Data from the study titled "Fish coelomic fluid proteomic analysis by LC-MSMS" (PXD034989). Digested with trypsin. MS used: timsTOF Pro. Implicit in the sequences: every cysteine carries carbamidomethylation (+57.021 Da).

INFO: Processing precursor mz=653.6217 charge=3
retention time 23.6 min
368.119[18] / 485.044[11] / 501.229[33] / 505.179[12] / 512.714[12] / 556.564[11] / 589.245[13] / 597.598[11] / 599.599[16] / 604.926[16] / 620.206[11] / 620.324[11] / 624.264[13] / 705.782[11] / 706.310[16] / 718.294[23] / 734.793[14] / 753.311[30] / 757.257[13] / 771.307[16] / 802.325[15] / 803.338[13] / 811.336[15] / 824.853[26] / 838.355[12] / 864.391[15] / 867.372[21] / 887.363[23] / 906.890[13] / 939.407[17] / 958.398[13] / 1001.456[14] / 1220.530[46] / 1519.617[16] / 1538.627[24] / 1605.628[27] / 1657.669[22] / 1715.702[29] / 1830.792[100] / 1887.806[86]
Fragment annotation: {"620.324": "y5", "864.391": "y7", "1001.456": "y8", "501.229": "y8(2+)", "753.311": "y12(2+)", "867.372": "y14(2+)", "1830.792": "y15", "1887.806": "y16", "706.310": "b7", "958.398": "b9", "1538.627": "b14", "838.355": "b15(2+)", "906.890": "b16(2+)", "802.325": "y13-NH3(2+)", "1715.702": "y14-H2O", "1657.669": "b15-H2O", "368.119": "int. DHD", "505.179": "int. DHDH"}
Sequence: AGPLDHDHDHEDQAHHK
Match confidence: firm, 99%
Formula: C81H115N29O29; Precursor mass error: +0.9 ppm; Share of listed intensity explained: 56%; Backbone bonds with an ion: 11 of 16; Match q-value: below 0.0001; Protein: Hemopexin (hpxb, A0A674EBN8); Protein positions: 28-44; Neutral mass: 1957.843 Da; Stretches of unproven order: L4-D5, H6-D7, H8-D9, E11-D12, Q13-A14